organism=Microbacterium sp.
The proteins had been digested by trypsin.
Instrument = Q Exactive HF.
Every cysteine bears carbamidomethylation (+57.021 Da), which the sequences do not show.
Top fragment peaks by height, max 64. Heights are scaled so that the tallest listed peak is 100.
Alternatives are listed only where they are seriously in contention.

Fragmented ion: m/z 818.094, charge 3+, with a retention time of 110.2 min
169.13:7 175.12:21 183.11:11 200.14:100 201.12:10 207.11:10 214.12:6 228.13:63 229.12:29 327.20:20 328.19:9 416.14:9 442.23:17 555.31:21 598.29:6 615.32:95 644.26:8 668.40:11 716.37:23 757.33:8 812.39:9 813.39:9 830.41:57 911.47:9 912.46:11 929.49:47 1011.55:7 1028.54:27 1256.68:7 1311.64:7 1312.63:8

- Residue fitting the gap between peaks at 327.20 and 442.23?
  The peaks are 115.03 apart, matching aspartate (D) with residue mass 115.03.

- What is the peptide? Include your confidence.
  NIVDLINDGEIDIVVNTPSGGAAR
How sure: near certain, 99%
Other candidates: nothing close

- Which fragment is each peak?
  * 175.12 = y1
* 615.32 = y7
* 716.37 = y8
* 830.41 = y9
* 929.49 = y10
* 1028.54 = y11
* 228.13 = b2
* 327.20 = b3
* 442.23 = b4
* 555.31 = b5
* 668.40 = b6
* 1311.64 = b12
* 812.39 = y9-18
* 813.39 = y9-17
* 911.47 = y10-18
* 912.46 = y10-17
* 200.14 = a2
* 201.12 = internal DL-28
* 214.12 = internal VN
* 229.12 = internal DL
* 328.19 = internal IVD
* 416.14 = internal NDGE